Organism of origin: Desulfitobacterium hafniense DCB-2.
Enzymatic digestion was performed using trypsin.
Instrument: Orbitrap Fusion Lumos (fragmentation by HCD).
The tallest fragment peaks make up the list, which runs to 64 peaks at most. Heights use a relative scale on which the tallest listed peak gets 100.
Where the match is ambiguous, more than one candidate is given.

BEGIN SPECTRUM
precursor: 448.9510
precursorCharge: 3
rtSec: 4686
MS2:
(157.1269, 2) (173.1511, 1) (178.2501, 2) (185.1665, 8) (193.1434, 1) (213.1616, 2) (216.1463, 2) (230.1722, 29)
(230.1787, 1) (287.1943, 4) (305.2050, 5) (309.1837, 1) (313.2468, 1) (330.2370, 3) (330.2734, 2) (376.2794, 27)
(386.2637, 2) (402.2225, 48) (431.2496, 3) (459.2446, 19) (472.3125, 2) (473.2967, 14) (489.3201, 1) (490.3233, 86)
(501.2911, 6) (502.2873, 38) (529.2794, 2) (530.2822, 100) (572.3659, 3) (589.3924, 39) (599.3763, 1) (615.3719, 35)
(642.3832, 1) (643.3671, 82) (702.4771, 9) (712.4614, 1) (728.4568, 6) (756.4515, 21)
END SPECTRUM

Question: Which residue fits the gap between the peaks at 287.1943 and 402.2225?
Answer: The gap comes to 115.0282. The residue that fits is asparagine (N) with deamidation, residue mass 115.0269.

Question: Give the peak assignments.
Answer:
376.28 y1 +K(+229.16)
490.32 y2 +N
589.39 y3 +V
702.48 y4 +L
472.31 y7 2+ +GAI
287.19 b1 +(+229.16)-G
402.22 b2 +N(+0.98)
459.24 b3 +G
530.28 b4 +A
643.37 b5 +I
756.45 b6 +L
473.30 y2-NH3
572.37 y3-NH3
431.25 a3
502.29 a4
615.37 a5
728.46 a6
185.17 internal LV-CO
213.16 internal LV
230.17 cleaved tag

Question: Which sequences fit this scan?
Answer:
1. (+229.16)-GN(+0.98)GAILVNK(+229.16) (0.99)

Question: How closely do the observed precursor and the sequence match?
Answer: From the calculated m/z, 448.9466, an error of +9.9 ppm follows.